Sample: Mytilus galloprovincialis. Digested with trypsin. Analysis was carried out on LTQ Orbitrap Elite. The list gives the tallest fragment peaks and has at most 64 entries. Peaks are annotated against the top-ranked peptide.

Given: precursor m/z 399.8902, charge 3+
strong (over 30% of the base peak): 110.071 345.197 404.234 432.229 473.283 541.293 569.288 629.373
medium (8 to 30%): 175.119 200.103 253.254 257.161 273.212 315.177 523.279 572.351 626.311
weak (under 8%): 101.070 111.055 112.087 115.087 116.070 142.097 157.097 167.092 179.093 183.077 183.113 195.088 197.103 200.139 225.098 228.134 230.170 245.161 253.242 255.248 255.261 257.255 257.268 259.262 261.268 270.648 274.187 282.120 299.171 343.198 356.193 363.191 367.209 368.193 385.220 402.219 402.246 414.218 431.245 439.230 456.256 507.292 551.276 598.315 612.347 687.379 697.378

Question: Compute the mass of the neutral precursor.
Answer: 1196.649 Da, where the mass equals 3 times (m/z − 1.00728).

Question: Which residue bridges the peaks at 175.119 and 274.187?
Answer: With a residue mass of 99.068, valine (V) matches the gap of 99.068.

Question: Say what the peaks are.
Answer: 175.119 y1 +R, 274.187 y2 +V, 402.246 y3 +Q, 473.283 y4 +A, 572.351 y5 +V, 629.373 y6 +G, 345.197 b1 +[TMT6plex]-D, 432.229 b2 +S, 569.288 b3 +H, 626.311 b4 +G, 363.191 b5(2+) +V, 257.161 y2-NH3, 385.220 y3-NH3, 456.256 y4-NH3, 612.347 y6-NH3, 414.218 b2-H2O, 551.276 b3-H2O, 404.234 a2, 541.293 a3, 598.315 a4, 157.097 GV internal, 167.092 HG-CO internal, 195.088 HG internal, 197.103 SH-CO internal, 200.103 AQ internal, 200.139 QV-CO internal, 225.098 SH internal, 228.134 QV internal, 282.120 SHG internal, 299.171 VAQ internal, 356.193 GVAQ internal, 101.070 immonium Q, 110.071 immonium H, 112.087 immonium R-NH3, 230.170 tag ion

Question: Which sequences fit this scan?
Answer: [TMT6plex]-DSHGVAQVR (prob. 99%)

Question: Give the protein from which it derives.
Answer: Small ribosomal subunit protein uS15 (MGAL_10B003200, A0A8B6D7T2), residues 56 to 64; the same sequence is also encoded elsewhere (other genes: 1).

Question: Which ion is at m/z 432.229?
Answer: Assignment for m/z 432.229: b2, i.e. the first 2 residues (DS), charge 1+.